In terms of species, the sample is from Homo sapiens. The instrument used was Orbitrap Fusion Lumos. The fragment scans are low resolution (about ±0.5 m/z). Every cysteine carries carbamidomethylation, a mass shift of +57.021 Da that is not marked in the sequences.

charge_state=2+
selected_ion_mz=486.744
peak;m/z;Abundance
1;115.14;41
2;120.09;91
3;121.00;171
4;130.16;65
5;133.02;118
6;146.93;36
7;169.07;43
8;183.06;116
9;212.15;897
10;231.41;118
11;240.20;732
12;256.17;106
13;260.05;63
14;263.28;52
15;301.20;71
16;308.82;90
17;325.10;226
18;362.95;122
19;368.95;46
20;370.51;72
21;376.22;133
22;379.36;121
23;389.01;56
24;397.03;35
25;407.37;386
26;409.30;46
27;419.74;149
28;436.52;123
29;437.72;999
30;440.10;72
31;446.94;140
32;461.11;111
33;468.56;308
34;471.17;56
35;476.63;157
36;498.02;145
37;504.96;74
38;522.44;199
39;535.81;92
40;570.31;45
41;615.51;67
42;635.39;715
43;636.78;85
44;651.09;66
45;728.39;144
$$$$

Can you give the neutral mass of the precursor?
971.473 Da, calculated as (m/z − 1.00728) × 2.

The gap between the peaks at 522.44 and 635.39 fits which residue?
The interval measures 112.95 and matches leucine or isoleucine (L/I), residue mass 113.08.

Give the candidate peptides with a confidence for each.
GS[+79.9663]LLDFLK [90%]

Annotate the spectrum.
- 407.37: y3 +FLK
- 522.44: y4 +D
- 635.39: y5 +L
- 130.16: y1-NH3
- 409.30: y7-H3PO4(2+)
- 240.20: b3-H3PO4
- 615.51: b6-H3PO4
- 728.39: b7-H3PO4
- 437.72: precursor-H3PO4(2+)
- 120.09: immonium F

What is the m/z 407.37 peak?
m/z 407.37 is labelled y3, which refers to the last 3 residues (FLK), charge 1+.

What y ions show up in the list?
y3, y4 and y5.

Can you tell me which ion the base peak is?
The signal at m/z 437.72 is annotated precursor-H3PO4(2+): the whole peptide after loss of phosphoric acid.